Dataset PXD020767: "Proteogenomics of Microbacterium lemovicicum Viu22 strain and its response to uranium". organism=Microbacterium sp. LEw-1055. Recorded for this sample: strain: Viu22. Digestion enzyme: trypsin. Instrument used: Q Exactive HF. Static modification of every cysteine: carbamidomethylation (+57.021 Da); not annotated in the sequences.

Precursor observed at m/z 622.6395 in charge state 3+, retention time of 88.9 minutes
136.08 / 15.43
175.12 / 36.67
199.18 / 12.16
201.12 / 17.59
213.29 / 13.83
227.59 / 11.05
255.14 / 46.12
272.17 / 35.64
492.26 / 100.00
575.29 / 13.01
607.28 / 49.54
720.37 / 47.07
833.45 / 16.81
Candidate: LSQDDAAQGFLLDGYPR
Confidence: probable
Modified residues: none
Formula: C82H124N22O28
Precursor mass error: +0.6 ppm
Cleavages seen: 7 of 16
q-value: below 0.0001
Precursor neutral mass: 1864.897 Da
Stretches of unproven order: L1-S2, Q3-F10, G14-Y15
Identified fragments:
imm(Y) 136.08
y_1 175.12
b_2 201.12
y_2-17 255.14
y_2 272.17
y_4 492.26
y_5 607.28
y_6 720.37
y_7 833.45